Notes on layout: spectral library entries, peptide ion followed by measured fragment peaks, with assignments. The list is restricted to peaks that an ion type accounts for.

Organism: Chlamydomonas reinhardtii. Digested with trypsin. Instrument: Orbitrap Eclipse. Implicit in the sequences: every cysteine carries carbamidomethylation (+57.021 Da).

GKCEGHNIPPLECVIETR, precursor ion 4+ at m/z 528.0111
276.167 <28> y2
405.209 <35> y3
437.239 <16> internal-PPLE
448.705 <15> b8++
497.232 <22> b9++
518.294 <100> y4
545.760 <37> b10++
597.274 <13> internal-PPLEC
602.300 <28> b11++
617.362 <40> y5
666.822 <54> b12++
746.839 <22> b13++
777.392 <34> y6
896.404 <32> b8
906.434 <13> y7
908.429 <42> b16-H2O++
ID confidence: confident, 99%

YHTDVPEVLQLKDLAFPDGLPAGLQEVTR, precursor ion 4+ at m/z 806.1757
169.097 <4> internal-PA
175.119 <2> y1
213.087 <6> internal-PD
226.118 <4> internal-PAG
270.109 <14> internal-PDG
276.166 <5> y2
301.129 <10> b2
375.235 <3> y3
383.193 <6> internal-PDGL
402.176 <2> b3
485.770 <100> y9++
504.278 <4> y4
616.273 <14> b5
632.335 <8> y5
676.862 <6> y13++
713.695 <3> b19+++
714.032 <6> b19+++ iso1
745.418 <5> y6
802.441 <20> y7
826.434 <3> b14++
861.957 <6> b15++
862.457 <10> b15++ iso1
873.478 <8> y8
935.491 <30> b16++
935.992 <39> b16++ iso1
941.439 <3> b8
942.440 <4> b8 iso1
970.531 <85> y9
1041.529 <4> b18++
1054.521 <4> b9
1061.536 <3> b19-NH3++
1070.042 <17> b19++
1070.542 <32> b19++ iso1
1117.577 <3> b20-H2O++
1126.583 <24> b20++
1127.085 <37> b20++ iso1
1182.574 <2> b10
1183.580 <3> b10 iso1
1295.665 <6> b11
ID confidence: confident, 99%

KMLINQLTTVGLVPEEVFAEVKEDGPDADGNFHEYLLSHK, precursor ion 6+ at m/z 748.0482
171.113 <10> internal-GL
199.108 <11> internal-PE-CO
227.102 <24> internal-PE
270.181 <23> internal-VGL
356.145 <57> internal-PEE
364.710 <12> b6++
421.252 <13> b7++
455.213 <26> internal-VPEE
471.775 <12> b8++
486.311 <15> b4
513.294 <19> b9-H2O++
562.828 <17> b10-H2O++
581.609 <9> y15+++
647.881 <9> b12-H2O++
656.886 <16> b12++
672.838 <20> y11++
697.414 <9> b13-H2O++
706.421 <16> b13++
728.412 <37> b6
730.350 <10> y12++
730.853 <10> y12++ iso1
757.693 <20> y20+++
800.708 <20> y21+++
823.383 <10> y14++
824.386 <42> y22+++
841.495 <20> b7
873.409 <77> y23+++
889.476 <9> y7
900.421 <17> y16++
906.432 <11> y24+++
942.544 <15> b8
949.446 <15> y25+++
1022.454 <9> y18++
1024.811 <100> y27+++
1025.580 <19> b9-H2O
1043.590 <18> b9
1057.834 <12> y28+++
1199.680 <19> b11
1411.833 <21> b13
ID confidence: confident, 99%

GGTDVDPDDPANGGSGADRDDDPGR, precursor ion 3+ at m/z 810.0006
175.119 <4> y1
187.107 <3> internal-DV-CO
198.087 <3> b3-H2O
199.071 <4> internal-TD-H2O
215.103 <3> internal-DV
216.098 <3> b3
217.082 <4> internal-TD
312.167 <3> y3-NH3
313.114 <15> b4-H2O
328.114 <3> internal-DPD
329.193 <90> y3
330.129 <2> internal-DVD
331.125 <21> b4
402.198 <14> a5
412.183 <13> b5-H2O
430.193 <24> b5
431.177 <2> internal-TDVD
443.141 <3> internal-DPDD
444.220 <6> y4
517.225 <2> a6
527.210 <13> b6-H2O
545.220 <21> b6
559.247 <4> y5
637.772 <3> y13++
694.793 <2> y14++
770.327 <2> y16-NH3++
771.986 <2> y23+++
778.838 <56> y16++
803.997 <13> precursor-H2O+++
830.375 <3> y7
836.351 <13> y17++
854.315 <2> b9-H2O
872.326 <3> b9
893.864 <5> y18++
933.883 <4> y19-NH3++
942.391 <100> y19++
991.396 <4> y20-NH3++
999.904 <58> y20++
1049.438 <9> y21++
1050.400 <2> b22++
1050.905 <5> b22++ iso1
1106.952 <2> y22++
1107.453 <4> y22++ iso1
ID confidence: confident, 99%